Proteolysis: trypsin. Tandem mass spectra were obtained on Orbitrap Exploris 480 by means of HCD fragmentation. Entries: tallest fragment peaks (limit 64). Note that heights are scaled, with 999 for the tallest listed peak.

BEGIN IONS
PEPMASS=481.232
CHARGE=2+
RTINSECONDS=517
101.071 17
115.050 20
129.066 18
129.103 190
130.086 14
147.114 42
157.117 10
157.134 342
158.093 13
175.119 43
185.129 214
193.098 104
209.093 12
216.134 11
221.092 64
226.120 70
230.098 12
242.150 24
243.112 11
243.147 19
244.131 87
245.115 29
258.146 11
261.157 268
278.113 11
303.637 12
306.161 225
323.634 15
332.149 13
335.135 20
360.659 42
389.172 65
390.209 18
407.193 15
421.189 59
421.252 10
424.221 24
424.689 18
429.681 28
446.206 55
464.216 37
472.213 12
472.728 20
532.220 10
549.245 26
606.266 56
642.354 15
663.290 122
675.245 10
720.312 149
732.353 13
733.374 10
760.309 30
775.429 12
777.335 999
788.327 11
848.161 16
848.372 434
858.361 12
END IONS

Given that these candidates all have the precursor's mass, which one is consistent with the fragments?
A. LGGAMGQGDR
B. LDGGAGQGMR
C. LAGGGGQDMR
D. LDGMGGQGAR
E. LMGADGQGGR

LAGGGGQDMR, labeled C.

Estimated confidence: confident
Fragment annotation: 175.119 [y(1)+]; 306.161 [y(2)+]; 421.189 [y(3)+]; 549.245 [y(4)+]; 606.266 [y(5)+]; 303.637 [y(5)++]; 663.290 [y(6)+]; 332.149 [y(6)++]; 720.312 [y(7)+]; 360.659 [y(7)++]; 777.335 [y(8)+]; 389.172 [y(8)++]; 848.372 [y(9)+]; 424.689 [y(9)++]; 185.129 [b(2)+]; 242.150 [b(3)+]; 158.093 [y(1)-NH3+]; 532.220 [y(4)-NH3+]; 323.634 [y(6)-NH3++]; 760.309 [y(8)-NH3+]; 157.134 [a(2)+]; 115.050 [GG internal]; 129.066 [AG internal]; 243.112 [GGQ internal]; 101.071 [Imm-Q]